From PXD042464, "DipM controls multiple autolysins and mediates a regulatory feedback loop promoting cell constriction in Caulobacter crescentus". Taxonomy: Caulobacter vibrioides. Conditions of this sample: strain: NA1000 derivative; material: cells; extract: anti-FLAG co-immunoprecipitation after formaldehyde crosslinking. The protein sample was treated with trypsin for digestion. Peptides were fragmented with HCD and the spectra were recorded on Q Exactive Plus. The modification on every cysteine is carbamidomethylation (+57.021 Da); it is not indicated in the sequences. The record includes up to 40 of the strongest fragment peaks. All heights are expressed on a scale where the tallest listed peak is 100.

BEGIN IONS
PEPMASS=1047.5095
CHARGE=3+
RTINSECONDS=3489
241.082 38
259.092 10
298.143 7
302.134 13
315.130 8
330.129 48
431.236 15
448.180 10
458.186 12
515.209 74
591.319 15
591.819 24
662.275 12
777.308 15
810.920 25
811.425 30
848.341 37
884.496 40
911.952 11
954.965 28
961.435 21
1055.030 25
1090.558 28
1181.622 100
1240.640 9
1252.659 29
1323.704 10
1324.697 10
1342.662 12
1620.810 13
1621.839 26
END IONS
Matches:
1. [+42.0106]-TDAQGFDALASLSSNPEAAAPAEPKIDAQGR (prob. 99%)
Calculated mass: 3139.5058 Da; Precursor mass error: +0.3 ppm; Matched intensity: 88%; Cleavages seen: 16 of 30; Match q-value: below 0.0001; Taxon: Caulobacter vibrioides; Stretches of unproven order: T1-D2, S11-L12, S13-N15, P16-A18, P21-E23, P24-D27, A28-R31
Fragment assignments: 241.082 [b2-H2O+], 259.092 [b2+], 302.134 [a3+], 315.130 [int DAQ], 330.129 [b3+], 431.236 [y4+], 448.180 [int QGFD], 458.186 [b4+], 515.209 [b5+], 591.319 [y11++], 662.275 [b6+], 777.308 [b7+], 810.920 [y16++], 811.425 [y16++ isotope], 848.341 [b8+], 884.496 [y8+], 954.965 [y19++], 961.435 [b9+], 1055.030 [y21++], 1090.558 [y22++], 1181.622 [y11+], 1252.659 [y12+], 1323.704 [y13+], 1324.697 [y13+ isotope], 1620.810 [y16+]